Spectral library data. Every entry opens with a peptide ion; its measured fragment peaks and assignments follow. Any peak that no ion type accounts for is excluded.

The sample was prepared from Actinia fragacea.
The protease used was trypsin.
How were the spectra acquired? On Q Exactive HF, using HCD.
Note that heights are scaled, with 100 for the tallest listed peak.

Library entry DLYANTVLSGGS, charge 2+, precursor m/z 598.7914
[201.122, 100] = a2
[136.075, 77] = imm(Y)
[202.081, 65] = y3-18
[145.060, 45] = y2-18
[163.070, 40] = y2
[106.050, 39] = y1
[229.117, 37] = b2
[307.123, 22] = y4
[289.112, 21] = y4-18
[207.112, 19] = internal YA-28
[392.179, 16] = b3
[660.295, 15] = b6-18
[420.207, 13] = y5
[235.106, 12] = internal YA
[678.304, 11] = b6
[216.097, 9] = internal NT
[463.215, 9] = b4
[315.164, 9] = internal NTV
[759.363, 8] = b7-18
[402.196, 7] = y5-18
[220.091, 7] = y3
[349.148, 7] = internal YAN
[249.158, 6] = internal LY-28
[287.133, 6] = internal ANT
[297.154, 6] = internal NTV-18
[115.050, 6] = internal GG
[269.123, 6] = internal ANT-18
[386.201, 6] = internal ANTV
[450.196, 5] = internal YANT
[760.349, 5] = b7-17
[198.086, 5] = internal NT-18
[213.158, 5] = internal VL
[277.152, 4] = internal LY
[300.189, 4] = internal VLS
[428.250, 4] = internal NTVL
Assignment confidence: very high, 99%

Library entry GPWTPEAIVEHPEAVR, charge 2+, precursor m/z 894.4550
[1346.701, 100] = y12
[673.852, 34] = y12^2+
[936.482, 19] = y8
[571.317, 18] = y5
[159.091, 17] = imm(W)
[442.207, 17] = b4
[341.160, 15] = b3
[708.377, 15] = y6
[837.419, 14] = y7
[155.081, 13] = b2
[1120.607, 13] = y10
[724.373, 12] = y13^2+
[1049.569, 12] = y9
[414.211, 12] = a4
[175.118, 12] = y1
[127.086, 12] = a2
[185.128, 10] = internal AI
[424.195, 10] = b4-18
[885.445, 8] = p-18^2+
[1447.746, 8] = y13
[1249.644, 7] = y11
[298.138, 7] = internal PEA
[157.133, 6] = internal AI-28
[227.101, 5] = internal PE
[560.807, 4] = y10^2+
[284.138, 4] = internal PW
[411.221, 4] = internal PEAI
[1329.668, 4] = y12-17
[399.185, 4] = internal TPEA
[313.166, 4] = a3
[715.366, 3] = y13-18^2+
Assignment confidence: very high, 99%

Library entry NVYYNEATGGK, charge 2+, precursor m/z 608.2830
[186.123, 100] = a2
[1002.447, 47] = y9
[214.118, 27] = b2
[839.385, 25] = y8
[136.075, 23] = imm(Y)
[676.322, 19] = y7
[362.202, 15] = y4
[433.238, 11] = y5
[129.102, 9] = y1-18
[261.154, 9] = y3
[562.281, 8] = y6
[377.180, 7] = b3
[299.138, 6] = internal YY-28
[147.112, 5] = y1
[244.092, 4] = internal NE
[315.130, 4] = internal NEA
[204.133, 3] = y2
[130.086, 3] = y1-17
[984.438, 3] = y9-18
[235.143, 3] = internal VY-28
[659.297, 3] = y7-17
[327.133, 2] = internal YY
[441.175, 2] = internal YYN
[415.228, 2] = y5-18
[407.155, 2] = internal YNE
[216.097, 2] = internal TGG
[359.171, 2] = b3-18
[278.113, 2] = internal YN
[478.193, 1] = internal YNEA
[544.270, 1] = y6-18
[416.175, 1] = internal NEAT
[297.118, 1] = internal NEA-18
[102.055, 1] = imm(E)
[263.139, 1] = internal VY
[822.363, 1] = y8-17
[159.076, 1] = internal TG
[131.081, 1] = internal TG-28
[821.373, 1] = y8-18
[287.134, 1] = internal ATGG
[360.154, 1] = b3-17
Assignment confidence: very high, 99%

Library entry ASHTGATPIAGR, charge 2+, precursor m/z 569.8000
[110.071, 100] = imm(H)
[843.464, 81] = y9
[742.416, 75] = y8
[481.759, 51] = y10-18^2+
[296.134, 26] = b3
[513.312, 25] = y5
[175.118, 19] = y1
[278.123, 19] = b3-18
[490.764, 19] = y10^2+
[239.113, 18] = internal HT
[560.793, 15] = p-18^2+
[614.357, 13] = y6
[685.396, 12] = y7
[369.186, 12] = a4
[225.097, 12] = internal SH
[397.181, 11] = b4
[825.455, 9] = y9-18
[525.276, 9] = y11-18^2+
[158.092, 6] = y1-17
[496.286, 5] = y5-17
[534.281, 5] = y11^2+
[608.273, 5] = b7-18
[112.087, 4] = imm(R-17)
[303.176, 4] = y3
[232.140, 4] = y2
[454.204, 4] = b5
[286.150, 3] = y3-17
[159.076, 3] = b2
[379.170, 3] = b4-18
[282.180, 3] = internal PIA
[207.087, 3] = internal SH-18
[211.143, 3] = internal PI
[326.144, 3] = internal SHT
[131.081, 3] = a2
[436.190, 3] = b5-18
[525.237, 3] = b6
[215.113, 2] = y2-17
[183.148, 2] = internal PI-28
Assignment confidence: very high, 99%